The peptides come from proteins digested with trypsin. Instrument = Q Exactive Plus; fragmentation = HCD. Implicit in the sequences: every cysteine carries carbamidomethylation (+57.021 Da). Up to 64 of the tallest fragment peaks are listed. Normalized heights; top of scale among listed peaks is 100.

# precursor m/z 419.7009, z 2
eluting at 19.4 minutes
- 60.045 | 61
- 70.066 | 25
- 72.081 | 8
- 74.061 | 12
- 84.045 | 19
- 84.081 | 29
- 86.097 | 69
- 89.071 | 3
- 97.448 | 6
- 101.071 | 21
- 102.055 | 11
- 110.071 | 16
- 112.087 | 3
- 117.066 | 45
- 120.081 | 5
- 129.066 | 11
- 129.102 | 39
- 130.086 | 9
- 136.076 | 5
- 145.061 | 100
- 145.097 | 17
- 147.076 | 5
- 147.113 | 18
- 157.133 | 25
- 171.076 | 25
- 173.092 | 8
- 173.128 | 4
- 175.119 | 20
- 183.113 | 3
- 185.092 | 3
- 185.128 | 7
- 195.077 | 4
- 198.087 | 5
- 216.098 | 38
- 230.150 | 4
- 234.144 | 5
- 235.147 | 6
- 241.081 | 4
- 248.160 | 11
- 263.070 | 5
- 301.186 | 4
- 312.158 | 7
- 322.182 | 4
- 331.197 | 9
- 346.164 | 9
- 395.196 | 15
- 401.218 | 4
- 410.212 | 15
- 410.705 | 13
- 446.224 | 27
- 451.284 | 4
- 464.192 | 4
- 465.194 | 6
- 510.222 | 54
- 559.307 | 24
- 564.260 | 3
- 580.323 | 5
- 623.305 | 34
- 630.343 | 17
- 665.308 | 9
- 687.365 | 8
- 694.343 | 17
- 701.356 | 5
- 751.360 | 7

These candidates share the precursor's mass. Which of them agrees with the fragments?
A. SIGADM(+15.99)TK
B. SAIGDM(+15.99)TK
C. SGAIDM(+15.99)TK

C fits best.

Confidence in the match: very high
Peak annotations: a1 (60.045); immonium T (74.061); immonium K-NH3 (84.081); immonium L/I (86.097); internal-GA-CO (101.071); a2 (117.066); internal-GA (129.066); y1-H2O (129.102); y1-NH3 (130.086); b2 (145.061); y1 (147.113); internal-AI-CO (157.133); internal-AI (185.128); b3-H2O (198.087); b3 (216.098); y2-H2O (230.150); y2 (248.160); internal-DM(+15.99) (263.070); y5^2 (312.158); y3-CH4SO (331.197); y3 (395.196); y4-CH4SO (446.224); y4 (510.222); y5-CH4SO (559.307); y5 (623.305); y6-CH4SO (630.343); y7-CH4SO (687.365); y6 (694.343); y7 (751.360)